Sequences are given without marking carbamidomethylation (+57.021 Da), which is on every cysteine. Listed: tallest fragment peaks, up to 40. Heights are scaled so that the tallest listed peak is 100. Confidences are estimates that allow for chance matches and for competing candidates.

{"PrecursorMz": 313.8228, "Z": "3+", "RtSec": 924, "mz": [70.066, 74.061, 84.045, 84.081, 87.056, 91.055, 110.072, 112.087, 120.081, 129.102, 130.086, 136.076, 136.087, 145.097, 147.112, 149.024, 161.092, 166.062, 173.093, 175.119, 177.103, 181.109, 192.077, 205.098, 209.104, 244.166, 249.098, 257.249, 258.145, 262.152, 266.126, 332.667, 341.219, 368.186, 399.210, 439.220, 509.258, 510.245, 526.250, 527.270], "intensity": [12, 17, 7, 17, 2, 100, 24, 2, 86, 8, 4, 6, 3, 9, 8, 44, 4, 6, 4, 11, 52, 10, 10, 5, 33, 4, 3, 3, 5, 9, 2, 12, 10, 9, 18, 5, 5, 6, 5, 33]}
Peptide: GFAHQHSR
How sure: 0.99
Monoisotopic mass: 938.4471 Da | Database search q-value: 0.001 | Protein: Serine/threonine-protein kinase 25 (Stk25, Q9Z2W1) | Taxon: Mus musculus | Neutral mass: 938.447 Da | Residues the ladder does not order: G1-F2
Labelled peaks:
84.045,imm Q-17
110.072,imm H
112.087,imm R-17
120.081,imm F
175.119,y1
177.103,a2
181.109,internal AH-28
205.098,b2
209.104,internal AH
262.152,y2
266.126,internal HQ
332.667,y5(2+)
368.186,y6(2+)
399.210,y3
509.258,y4-18
510.245,y4-17
527.270,y4

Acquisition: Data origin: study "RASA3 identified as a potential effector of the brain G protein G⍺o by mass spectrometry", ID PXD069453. Organism of origin: Mus musculus. Sample details: material: whole brain lysate immunoprecipitate; treatment: control IgG IP; extract: gel plug in-gel tryptic digest. The protease here was trypsin. The instrument used was Q Exactive Plus.